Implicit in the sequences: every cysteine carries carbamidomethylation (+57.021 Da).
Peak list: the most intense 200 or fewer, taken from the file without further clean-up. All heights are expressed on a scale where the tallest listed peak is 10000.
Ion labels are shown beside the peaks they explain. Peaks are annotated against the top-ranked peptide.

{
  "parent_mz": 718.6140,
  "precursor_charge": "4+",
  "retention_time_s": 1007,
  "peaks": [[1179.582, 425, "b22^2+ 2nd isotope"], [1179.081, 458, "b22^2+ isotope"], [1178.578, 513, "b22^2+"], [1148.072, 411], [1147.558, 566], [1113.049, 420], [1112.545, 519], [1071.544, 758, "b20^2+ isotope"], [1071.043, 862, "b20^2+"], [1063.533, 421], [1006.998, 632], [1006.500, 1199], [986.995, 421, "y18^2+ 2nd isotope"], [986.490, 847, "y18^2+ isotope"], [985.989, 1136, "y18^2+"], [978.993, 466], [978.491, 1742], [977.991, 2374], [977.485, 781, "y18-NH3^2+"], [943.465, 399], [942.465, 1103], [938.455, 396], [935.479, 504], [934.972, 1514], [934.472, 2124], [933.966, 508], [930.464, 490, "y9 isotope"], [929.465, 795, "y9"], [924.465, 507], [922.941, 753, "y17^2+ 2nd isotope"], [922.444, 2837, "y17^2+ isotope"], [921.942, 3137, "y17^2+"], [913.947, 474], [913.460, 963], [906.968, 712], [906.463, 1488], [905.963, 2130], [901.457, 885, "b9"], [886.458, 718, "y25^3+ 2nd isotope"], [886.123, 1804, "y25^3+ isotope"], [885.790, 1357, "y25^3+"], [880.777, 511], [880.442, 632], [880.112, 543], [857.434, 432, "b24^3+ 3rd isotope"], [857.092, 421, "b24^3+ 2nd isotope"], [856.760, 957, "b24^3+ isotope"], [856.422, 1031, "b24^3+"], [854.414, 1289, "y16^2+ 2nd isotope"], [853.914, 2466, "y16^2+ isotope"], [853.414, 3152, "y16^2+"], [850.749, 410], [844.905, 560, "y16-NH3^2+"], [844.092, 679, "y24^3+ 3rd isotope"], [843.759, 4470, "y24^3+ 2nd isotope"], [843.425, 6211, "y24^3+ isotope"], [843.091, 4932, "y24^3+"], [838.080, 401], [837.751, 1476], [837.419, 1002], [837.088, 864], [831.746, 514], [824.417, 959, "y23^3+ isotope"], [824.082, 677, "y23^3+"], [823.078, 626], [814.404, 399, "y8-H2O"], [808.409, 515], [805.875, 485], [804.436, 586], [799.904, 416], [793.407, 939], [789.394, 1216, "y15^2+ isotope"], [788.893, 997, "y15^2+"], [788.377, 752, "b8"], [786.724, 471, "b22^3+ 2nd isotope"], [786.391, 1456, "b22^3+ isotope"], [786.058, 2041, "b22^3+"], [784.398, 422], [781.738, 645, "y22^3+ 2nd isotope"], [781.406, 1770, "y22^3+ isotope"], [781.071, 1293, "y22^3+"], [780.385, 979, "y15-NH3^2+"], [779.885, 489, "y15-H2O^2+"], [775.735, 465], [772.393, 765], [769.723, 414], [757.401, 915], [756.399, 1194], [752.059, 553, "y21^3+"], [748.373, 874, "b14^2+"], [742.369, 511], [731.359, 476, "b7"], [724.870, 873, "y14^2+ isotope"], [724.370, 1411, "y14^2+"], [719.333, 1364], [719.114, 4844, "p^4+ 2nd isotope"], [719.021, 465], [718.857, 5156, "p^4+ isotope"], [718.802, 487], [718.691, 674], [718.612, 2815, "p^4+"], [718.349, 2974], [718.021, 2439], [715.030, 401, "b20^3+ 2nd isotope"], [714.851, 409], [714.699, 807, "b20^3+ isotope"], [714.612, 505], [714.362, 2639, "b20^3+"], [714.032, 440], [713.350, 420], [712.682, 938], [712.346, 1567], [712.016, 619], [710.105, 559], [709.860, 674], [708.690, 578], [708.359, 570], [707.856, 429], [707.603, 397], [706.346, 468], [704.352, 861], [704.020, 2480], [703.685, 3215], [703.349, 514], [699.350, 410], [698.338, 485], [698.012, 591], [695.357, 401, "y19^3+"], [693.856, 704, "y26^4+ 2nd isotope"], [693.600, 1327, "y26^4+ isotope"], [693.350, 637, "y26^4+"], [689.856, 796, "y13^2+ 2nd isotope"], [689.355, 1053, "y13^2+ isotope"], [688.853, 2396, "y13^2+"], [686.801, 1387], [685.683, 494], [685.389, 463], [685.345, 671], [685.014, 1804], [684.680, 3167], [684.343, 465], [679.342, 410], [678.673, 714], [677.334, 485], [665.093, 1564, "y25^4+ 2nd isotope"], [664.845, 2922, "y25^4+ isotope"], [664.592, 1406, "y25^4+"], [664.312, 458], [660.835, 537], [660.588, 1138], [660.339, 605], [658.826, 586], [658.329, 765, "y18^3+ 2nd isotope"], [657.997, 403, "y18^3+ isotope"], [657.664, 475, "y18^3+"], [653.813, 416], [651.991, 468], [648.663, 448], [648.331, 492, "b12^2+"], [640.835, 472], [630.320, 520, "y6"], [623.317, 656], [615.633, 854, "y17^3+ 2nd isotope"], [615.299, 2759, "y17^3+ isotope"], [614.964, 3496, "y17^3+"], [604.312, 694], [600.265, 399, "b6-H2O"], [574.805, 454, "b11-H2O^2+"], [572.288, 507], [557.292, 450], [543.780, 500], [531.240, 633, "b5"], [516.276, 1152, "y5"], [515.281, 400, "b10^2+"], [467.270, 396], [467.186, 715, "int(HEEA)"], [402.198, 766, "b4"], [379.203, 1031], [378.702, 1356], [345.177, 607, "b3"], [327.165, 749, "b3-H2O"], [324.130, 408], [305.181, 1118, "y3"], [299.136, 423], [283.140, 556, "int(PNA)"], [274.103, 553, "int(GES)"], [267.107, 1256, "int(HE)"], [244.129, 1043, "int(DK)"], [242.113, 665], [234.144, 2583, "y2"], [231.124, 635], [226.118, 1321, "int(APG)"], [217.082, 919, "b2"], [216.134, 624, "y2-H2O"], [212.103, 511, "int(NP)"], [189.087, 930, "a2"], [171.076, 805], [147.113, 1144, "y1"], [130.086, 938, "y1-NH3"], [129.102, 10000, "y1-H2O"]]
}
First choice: TDKGESLGIKHEEAPGHRPTTNPNASK
Estimated confidence: 0.99
Monoisotopic mass: 2870.4271 Da
Matched intensity: 61%
Bond coverage: 21 of 26
From protein: Cysteine and glycine-rich protein 1 (CSRP1, P21291)
Protein positions: 82-108
Species: Homo sapiens
Precursor neutral mass: 2870.427 Da
Order not shown by the fragments: P15-R18, P19-T20, P23-N24

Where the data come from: Derived from Homo sapiens. Experimental condition: clinical group: histologically normal; time: fetal; material: testis; extract: basic reversed-phase peptide fractionation; method: basic reversed-phase fractionation, LTQ Orbitrap Elite; fraction: 10. Method used for fragmentation: HCD.